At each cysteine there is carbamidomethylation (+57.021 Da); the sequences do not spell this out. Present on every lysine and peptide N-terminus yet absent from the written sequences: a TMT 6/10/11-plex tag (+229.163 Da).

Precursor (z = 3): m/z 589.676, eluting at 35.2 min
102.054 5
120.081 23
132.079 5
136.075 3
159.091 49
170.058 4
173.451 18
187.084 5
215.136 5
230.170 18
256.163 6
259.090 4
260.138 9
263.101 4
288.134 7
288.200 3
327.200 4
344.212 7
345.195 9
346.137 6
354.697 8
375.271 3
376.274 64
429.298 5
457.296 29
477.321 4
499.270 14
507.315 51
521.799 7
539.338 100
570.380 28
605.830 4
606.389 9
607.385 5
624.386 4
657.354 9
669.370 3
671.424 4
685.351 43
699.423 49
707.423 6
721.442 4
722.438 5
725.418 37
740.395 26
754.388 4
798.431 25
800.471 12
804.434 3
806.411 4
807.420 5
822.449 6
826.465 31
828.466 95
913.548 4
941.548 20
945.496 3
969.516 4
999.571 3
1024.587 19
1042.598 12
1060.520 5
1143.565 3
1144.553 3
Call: NILEEITWYK [near certain, 99%]
Mods: only the fixed ones
Calculated monoisotopic mass: 1766.0020 Da
Matched intensity: 64%
Bonds covered: 9 of 9
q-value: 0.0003
Fragment assignments: 102.054 -> imm(E) | 136.075 -> imm(Y) | 159.091 -> imm(W) | 215.136 -> internal-IT | 230.170 -> whole tag | 259.090 -> internal-EE | 260.138 -> internal-TW-CO | 288.134 -> internal-TW | 344.212 -> b1 | 354.697 -> y3-NH3(2+) | 376.274 -> y1 | 429.298 -> a2 | 457.296 -> b2 | 539.338 -> y2 | 570.380 -> b3 | 671.424 -> a4 | 699.423 -> b4 | 725.418 -> y3 | 800.471 -> a5 | 826.465 -> y4 | 828.466 -> b5 | 913.548 -> a6 | 941.548 -> b6 | 1024.587 -> b7-H2O | 1042.598 -> b7

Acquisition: The sample derives from Arabidopsis thaliana. Sample conditions: material: seedling. Proteins were proteolysed with trypsin. The fragmentation method was HCD, and the measurements were made on Q Exactive.